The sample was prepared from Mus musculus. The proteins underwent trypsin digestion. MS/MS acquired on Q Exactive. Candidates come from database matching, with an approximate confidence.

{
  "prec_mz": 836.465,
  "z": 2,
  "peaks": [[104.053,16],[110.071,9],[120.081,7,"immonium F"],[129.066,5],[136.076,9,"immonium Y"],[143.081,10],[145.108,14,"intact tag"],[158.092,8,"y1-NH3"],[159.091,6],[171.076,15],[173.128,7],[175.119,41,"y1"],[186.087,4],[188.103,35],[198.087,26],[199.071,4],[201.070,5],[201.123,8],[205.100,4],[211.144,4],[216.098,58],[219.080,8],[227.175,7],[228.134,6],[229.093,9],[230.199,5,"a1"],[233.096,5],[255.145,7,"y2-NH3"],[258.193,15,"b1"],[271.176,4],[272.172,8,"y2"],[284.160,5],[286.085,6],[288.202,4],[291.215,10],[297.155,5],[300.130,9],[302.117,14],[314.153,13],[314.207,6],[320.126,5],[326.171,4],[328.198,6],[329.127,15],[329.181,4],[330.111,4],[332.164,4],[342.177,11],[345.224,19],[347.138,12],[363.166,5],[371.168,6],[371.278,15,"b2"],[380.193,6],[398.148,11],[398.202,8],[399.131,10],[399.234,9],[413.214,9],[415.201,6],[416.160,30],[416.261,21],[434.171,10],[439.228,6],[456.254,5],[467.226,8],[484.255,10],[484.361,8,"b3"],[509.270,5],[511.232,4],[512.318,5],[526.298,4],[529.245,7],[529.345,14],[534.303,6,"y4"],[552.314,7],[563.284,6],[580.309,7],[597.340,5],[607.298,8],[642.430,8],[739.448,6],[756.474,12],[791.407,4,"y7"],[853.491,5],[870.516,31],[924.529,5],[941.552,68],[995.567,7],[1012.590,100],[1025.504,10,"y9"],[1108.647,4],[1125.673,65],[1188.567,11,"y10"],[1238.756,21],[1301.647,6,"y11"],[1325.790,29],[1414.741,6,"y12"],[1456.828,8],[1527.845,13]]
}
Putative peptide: [iTRAQ4plex]-LLIYSFAGEYVPR [probable, 90%]
Molecular formula: C78[13C]3H122N17[15N]O20; Monoisotopic mass: 1670.9154 Da; Explained intensity: 15%; Backbone bonds with an ion: 8 of 12; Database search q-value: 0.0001; Precursor neutral mass: 1670.915 Da